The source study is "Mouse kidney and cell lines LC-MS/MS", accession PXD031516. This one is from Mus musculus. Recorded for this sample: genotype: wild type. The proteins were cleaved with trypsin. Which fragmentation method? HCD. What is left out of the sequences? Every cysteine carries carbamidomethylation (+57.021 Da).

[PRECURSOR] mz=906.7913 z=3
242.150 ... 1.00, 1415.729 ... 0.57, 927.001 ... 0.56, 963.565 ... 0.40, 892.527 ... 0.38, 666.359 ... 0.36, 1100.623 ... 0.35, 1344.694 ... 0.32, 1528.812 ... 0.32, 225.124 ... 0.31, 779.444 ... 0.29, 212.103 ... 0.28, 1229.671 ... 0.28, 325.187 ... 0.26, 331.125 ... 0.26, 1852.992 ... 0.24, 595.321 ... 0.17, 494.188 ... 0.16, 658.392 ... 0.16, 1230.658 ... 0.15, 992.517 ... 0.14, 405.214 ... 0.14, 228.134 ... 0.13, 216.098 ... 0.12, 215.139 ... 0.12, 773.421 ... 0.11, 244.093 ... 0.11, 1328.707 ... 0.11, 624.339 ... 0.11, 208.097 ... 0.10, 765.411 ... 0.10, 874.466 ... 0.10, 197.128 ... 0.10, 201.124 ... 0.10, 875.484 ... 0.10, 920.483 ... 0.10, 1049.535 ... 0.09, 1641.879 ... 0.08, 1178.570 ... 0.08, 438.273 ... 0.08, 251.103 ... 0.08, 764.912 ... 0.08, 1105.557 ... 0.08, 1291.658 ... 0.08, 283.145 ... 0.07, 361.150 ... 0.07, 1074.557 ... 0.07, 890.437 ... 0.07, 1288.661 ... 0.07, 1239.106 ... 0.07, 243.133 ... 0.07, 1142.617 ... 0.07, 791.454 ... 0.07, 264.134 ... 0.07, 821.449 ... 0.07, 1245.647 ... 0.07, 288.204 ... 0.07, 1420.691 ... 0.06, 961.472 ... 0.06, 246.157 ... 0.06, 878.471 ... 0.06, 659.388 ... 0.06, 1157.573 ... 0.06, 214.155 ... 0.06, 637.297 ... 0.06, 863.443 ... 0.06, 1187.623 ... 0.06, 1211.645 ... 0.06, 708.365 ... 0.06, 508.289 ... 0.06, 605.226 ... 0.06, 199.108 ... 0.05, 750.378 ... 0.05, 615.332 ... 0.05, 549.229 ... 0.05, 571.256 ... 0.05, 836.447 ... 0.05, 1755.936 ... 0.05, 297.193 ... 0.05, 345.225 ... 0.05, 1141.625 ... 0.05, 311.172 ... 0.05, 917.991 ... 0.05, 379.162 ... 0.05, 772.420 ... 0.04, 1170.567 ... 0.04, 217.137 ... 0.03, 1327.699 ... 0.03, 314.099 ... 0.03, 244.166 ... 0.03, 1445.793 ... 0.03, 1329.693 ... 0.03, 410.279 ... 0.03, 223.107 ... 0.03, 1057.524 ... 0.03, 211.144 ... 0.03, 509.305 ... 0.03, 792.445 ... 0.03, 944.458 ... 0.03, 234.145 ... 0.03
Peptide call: LQYSQDMPNLLADEHALIASYVAR
ID confidence: 0.99
Modifications: none | Calculated monoisotopic mass: 2717.3483 Da | Error: +1.4 ppm | Cleavages seen: 19 of 23 | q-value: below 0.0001 | Protein: Dystrobrevin beta (Dtnb, O70585) | Protein positions: 361-384 | Protein's organism: Mus musculus | Residues the ladder does not order: L1-Q2, S4-D6, A23-R24
Fragment ions: [(212.10, "PN internal"), (214.16, "a2"), (216.10, "SQ internal"), (223.11, "YS-28 internal"), (225.12, "b2-17"), (228.13, "NL internal"), (242.15, "b2"), (244.09, "QD internal"), (246.16, "y2"), (251.10, "YS internal"), (325.19, "PNL internal"), (331.13, "SQD internal"), (345.23, "y3"), (361.15, "QYS-18 internal"), (379.16, "QYS internal"), (405.21, "b3"), (438.27, "PNLL internal"), (494.19, "YSQD internal"), (508.29, "y4"), (509.31, "PNLLA internal"), (595.32, "y5"), (615.33, "y11^2"), (624.34, "PNLLAD internal"), (666.36, "y6"), (708.37, "y13^2"), (764.91, "y14^2"), (765.41, "y14^2 M+1"), (779.44, "y7"), (821.45, "y15^2"), (878.47, "y16^2"), (892.53, "y8"), (917.99, "y17-18^2"), (927.00, "y17^2"), (961.47, "b17-18^2"), (963.57, "y9"), (992.52, "y18^2"), (1100.62, "y10"), (1105.56, "y20-17^2"), (1157.57, "y21^2"), (1178.57, "b21-18^2"), (1211.65, "y11-18"), (1229.67, "y11"), (1239.11, "y22^2"), (1344.69, "y12"), (1415.73, "y13"), (1528.81, "y14"), (1641.88, "y15"), (1755.94, "y16"), (1852.99, "y17")]